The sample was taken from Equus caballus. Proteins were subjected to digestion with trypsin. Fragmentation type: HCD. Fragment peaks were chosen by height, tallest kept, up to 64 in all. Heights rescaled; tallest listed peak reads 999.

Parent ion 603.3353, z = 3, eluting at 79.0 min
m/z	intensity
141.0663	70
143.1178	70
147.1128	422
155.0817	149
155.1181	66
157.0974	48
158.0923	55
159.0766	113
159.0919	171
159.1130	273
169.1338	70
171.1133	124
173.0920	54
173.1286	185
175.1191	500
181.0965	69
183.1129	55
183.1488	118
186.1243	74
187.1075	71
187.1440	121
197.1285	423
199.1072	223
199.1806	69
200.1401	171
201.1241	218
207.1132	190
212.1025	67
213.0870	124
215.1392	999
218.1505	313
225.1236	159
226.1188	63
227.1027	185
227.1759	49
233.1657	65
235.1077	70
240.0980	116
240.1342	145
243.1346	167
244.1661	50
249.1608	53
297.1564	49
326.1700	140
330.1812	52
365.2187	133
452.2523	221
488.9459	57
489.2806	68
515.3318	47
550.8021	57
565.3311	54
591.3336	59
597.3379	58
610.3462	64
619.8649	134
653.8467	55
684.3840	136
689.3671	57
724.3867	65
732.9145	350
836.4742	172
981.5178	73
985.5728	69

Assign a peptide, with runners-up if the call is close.
ELTPELREKFISFAK
Certainty: very high

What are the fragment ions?
147.1128,y1
218.1505,y2
365.2187,y3
183.1129,y3 2+
452.2523,y4
565.3311,y5
619.8649,y10 2+
684.3840,y11 2+
732.9145,y12 2+
488.9459,y12 3+
243.1346,b2
200.1401,y2-H2O
201.1241,y2-NH3
225.1236,b2-H2O
326.1700,b3-H2O
215.1392,a2
597.3379,p-H2O 3+
171.1133,TP-CO internal
181.0965,TP-H2O internal
199.1072,TP internal
207.1132,SF-CO internal
227.1027,PE internal
235.1077,SF internal
489.2806,y12 3+ isotope